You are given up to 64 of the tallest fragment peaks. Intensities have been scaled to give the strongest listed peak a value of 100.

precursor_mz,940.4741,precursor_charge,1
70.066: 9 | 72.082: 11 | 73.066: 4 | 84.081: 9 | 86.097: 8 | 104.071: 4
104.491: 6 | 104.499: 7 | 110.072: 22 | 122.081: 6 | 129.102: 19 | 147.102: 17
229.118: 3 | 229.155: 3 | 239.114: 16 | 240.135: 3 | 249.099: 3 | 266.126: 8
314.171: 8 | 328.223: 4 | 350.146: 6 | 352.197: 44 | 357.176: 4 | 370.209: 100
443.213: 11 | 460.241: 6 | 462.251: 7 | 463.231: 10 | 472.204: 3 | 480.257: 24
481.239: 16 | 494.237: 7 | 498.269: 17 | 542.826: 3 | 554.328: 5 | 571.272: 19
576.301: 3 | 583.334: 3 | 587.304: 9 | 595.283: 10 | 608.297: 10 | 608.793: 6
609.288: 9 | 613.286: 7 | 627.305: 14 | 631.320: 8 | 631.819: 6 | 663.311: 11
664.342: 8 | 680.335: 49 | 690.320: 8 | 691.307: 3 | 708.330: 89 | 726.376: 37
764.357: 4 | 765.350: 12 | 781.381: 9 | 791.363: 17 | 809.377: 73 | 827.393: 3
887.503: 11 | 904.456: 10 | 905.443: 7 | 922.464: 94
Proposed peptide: VDVEQHTL
Certainty: 99%
Modified residues: none; Chemical formula: C40H65N11O15; Theoretical neutral mass: 939.4662 Da; Mass error: +0.7 ppm; Matched intensity: 73%; Bonds covered: 6 of 7; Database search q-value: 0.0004; Observed mass: 939.467 Da; Stretches of unproven order: V1-D2
Fragment ions: 370.209 [y3]; 922.464 [precursor-H2O]; 708.330 [b6]; 809.377 [b7]; 680.335 [a6]; 352.197 [y3-H2O]; 726.376 [y6]; 480.257 [y4-H2O]; 110.072 [Imm-H]; 571.272 [b5]; 791.363 [b7-H2O]; 498.269 [y4]; 481.239 [y4-NH3]; 239.114 [internal HT]; 627.305 [y5]; 443.213 [b4]; 72.082 [Imm-V]; 781.381 [a7]; 314.171 [b3]; 86.097 [Imm-L/I]; 690.320 [b6-H2O]; 266.126 [internal QH]; 494.237 [internal VEQH]; 357.176 [internal VEQ]; 472.204 [internal DVEQ]; 229.118 [internal VE]; 691.307 [b6-NH3]

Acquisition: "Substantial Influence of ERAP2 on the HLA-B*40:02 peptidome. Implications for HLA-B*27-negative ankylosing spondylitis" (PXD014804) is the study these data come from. The origin of the sample is Homo sapiens. Conditions of this sample: strain: HMy2.C1R transfected with HLA-B*40:02; material: B lymphoblastoid cells; extract: HLA class I-bound peptides (W6/32 immunoaffinity, acid elution). A protease was not used on the sample before the peptides were measured. Acquisition details: instrument Q Exactive, fragmentation HCD.